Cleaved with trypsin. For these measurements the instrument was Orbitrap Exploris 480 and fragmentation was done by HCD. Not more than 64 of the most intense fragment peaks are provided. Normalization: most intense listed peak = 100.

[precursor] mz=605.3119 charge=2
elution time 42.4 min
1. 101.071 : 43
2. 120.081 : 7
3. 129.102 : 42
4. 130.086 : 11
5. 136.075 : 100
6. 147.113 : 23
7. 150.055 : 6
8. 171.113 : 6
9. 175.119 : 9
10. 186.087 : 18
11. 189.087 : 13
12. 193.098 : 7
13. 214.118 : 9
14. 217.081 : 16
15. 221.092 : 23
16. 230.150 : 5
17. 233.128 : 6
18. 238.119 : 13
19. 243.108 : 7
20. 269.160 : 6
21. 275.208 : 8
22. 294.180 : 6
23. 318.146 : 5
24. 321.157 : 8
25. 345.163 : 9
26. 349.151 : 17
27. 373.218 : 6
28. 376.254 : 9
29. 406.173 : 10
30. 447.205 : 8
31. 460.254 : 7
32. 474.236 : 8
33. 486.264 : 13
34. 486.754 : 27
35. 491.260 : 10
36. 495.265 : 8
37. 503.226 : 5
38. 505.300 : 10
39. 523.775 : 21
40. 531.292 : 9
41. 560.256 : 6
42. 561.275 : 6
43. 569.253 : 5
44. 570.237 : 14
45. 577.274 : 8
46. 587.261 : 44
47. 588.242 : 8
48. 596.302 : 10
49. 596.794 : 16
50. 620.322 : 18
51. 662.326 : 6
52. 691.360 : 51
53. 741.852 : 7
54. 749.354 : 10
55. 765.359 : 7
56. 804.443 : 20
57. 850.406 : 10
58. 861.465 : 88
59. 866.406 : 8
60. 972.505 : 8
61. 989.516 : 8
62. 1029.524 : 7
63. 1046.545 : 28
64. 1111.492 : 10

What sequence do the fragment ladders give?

The precursor ion (m/z 605.3119, charge 2+) has a neutral mass of 1208.609 Da.

Reading from the C-terminal end, the y series starts at water plus a proton (19.018):
y1 147.113: +128.095 = K
y2 275.208: +128.095 = K
y3 376.254: +101.046 = T
y4 505.300: +129.046 = E
y5 620.322: +115.022 = D
y6 691.360: +71.038 = A
y7 804.443: +113.083 = L/I
y8 861.465: +57.022 = G
y9 989.516: +128.051 = Q
y10 1046.545: +57.029 = G
Step from the final y ion to the whole peptide (MH+): 163.07 = Y

The b ions, taken from the N-terminus, build up from a proton (1.007):
b2 221.092: +220.085 = perhaps G + Y (order unknown)
b3 349.151: +128.059 = Q
b4 406.173: +57.022 = G

Peptide: YGQGLADETKK | calculated mass: 1208.604 Da. The mass differences alone cannot distinguish L from I.

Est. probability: 99%
Peak annotations:
101.071	immonium Q
129.102	y1-H2O+
130.086	y1-NH3+
136.075	immonium Y
147.113	y1+
171.113	int(GL)
186.087	int(GQ)
193.098	a2+
221.092	b2+
230.150	int(TK)
243.108	int(GQG)
275.208	y2+
321.157	a3+
349.151	b3+
376.254	y3+
406.173	b4+
486.264	y9-H2O++
486.754	y9-NH3++
495.265	y9++
505.300	y4+
523.775	y10++
596.302	precursor-H2O++
596.794	precursor-NH3++
620.322	y5+
691.360	y6+
804.443	y7+
861.465	y8+
972.505	y9-NH3+
989.516	y9+
1029.524	y10-NH3+
1046.545	y10+